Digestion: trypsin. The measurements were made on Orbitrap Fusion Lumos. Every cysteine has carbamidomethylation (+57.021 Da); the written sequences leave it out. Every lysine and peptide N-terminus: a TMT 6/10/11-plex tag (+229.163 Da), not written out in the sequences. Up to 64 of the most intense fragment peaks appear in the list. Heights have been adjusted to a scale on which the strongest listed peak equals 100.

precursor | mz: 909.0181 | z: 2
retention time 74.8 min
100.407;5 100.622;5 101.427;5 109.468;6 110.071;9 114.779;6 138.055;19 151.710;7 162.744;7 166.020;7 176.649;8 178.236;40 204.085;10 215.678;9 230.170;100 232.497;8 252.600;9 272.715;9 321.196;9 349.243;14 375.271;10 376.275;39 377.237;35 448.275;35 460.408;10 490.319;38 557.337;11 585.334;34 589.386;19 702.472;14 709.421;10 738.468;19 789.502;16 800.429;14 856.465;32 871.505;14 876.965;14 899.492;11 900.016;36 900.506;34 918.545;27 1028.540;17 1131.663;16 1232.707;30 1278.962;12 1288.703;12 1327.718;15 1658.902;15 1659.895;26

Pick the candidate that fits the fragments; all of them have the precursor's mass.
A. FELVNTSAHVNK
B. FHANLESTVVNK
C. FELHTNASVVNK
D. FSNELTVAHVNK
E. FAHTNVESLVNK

Candidate E, FAHTNVESLVNK.

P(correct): 0.99
Peak identities: 110.07 [imm. H], 230.17 [cleaved tag], 349.24 [a1], 376.28 [y1], 377.24 [b1], 448.28 [b2], 490.32 [y2], 557.34 [a3], 585.33 [b3], 589.39 [y3], 702.47 [y4], 789.50 [y5], 800.43 [b5], 899.49 [b6], 900.02 [prec-H2O++], 900.51 [prec-NH3++], 918.55 [y6], 1028.54 [b7], 1131.66 [y8], 1232.71 [y9], 1327.72 [b10]